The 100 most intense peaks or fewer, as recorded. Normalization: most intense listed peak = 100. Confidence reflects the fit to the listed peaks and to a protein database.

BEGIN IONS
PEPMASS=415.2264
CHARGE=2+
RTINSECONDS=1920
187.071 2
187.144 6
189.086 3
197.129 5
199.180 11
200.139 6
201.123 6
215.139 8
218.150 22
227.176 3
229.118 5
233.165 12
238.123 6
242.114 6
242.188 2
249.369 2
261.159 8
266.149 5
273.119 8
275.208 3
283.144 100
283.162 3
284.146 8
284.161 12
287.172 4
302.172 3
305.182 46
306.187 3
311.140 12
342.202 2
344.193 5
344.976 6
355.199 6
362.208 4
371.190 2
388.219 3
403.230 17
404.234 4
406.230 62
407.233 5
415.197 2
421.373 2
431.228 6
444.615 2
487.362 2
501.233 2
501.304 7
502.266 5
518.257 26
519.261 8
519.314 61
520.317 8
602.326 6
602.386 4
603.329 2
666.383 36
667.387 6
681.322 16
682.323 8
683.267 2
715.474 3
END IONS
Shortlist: {"YFITSAK": "99%"}
Monoisotopic mass: 828.4382 Da; Precursor error: +0.1 ppm
Peaks accounted for: y2 218.150, y3 305.182, y4 406.230, y5 519.314, y6 666.383, b2 311.140, y2-H2O 200.139, y2-NH3 201.123, y3-H2O 287.172, y4-H2O 388.219, y5-H2O 501.304, a2 283.144, int IT-CO 187.144, int TS 189.086, int IT-H2O 197.129, int IT 215.139, int FI-CO 233.165, int FI 261.159, int ITS-H2O 284.161, int ITS 302.172, int FIT 362.208, a2 isotope 284.146, y3 isotope 306.187, y4 isotope 407.233, y5 isotope 520.317, y6 isotope 667.387

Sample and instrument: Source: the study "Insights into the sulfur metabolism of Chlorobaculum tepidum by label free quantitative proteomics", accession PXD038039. The material is from Chlorobaculum tepidum TLS. Sample conditions: material: extracellular sulfur globules; time: 40 hours post incubation. The peptides result from digestion with trypsin. Fragmentation type: HCD.